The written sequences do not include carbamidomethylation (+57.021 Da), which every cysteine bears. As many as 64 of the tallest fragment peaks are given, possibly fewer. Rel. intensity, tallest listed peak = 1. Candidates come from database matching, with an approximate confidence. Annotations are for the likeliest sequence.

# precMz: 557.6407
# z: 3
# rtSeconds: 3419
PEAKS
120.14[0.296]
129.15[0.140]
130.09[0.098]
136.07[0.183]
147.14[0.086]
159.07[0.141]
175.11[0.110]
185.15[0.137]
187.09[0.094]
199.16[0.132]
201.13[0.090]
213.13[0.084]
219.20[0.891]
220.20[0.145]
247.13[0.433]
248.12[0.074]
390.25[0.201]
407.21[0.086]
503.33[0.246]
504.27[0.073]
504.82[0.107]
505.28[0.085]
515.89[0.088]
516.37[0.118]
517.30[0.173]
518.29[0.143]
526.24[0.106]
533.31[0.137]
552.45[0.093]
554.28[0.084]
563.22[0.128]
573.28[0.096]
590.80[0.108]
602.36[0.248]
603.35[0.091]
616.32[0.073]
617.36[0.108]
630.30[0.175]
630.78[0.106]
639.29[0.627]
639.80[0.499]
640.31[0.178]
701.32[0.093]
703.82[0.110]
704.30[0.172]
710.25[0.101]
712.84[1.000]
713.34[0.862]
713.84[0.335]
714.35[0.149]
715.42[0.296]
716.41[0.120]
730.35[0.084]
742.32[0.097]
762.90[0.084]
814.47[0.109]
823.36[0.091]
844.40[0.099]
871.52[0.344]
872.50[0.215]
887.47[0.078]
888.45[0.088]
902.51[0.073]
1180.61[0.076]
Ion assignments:
175.11: y1
390.25: y4
503.33: y5
602.36: y6
715.42: y7
814.47: y8
871.52: y9
504.82: y10++
533.31: y11++
1180.61: y12
590.80: y12++
639.29: y13++
712.84: y14++
762.90: y15++
247.13: b2
526.24: b10-H2O++
219.20: a2
120.14: imm F
504.27: y5 M+1
603.35: y6 M+1
716.41: y7 M+1
872.50: y9 M+1
Suggested sequence: FVFPDGHGVIVLASGR, 0.99
Modifications: none | Elemental formula: C78H119N21O20 | Precursor error: +3.7 ppm | Matched intensity: 49% | Backbone bonds with an ion: 13 of 15 | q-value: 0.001 | Neutral mass: 1669.900 Da | Order not shown by the fragments: A13-G15

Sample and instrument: Proteins were subjected to digestion with trypsin. Measured on Orbitrap Fusion (HCD). Low-resolution MS/MS; allow 0.5 m/z on fragment masses.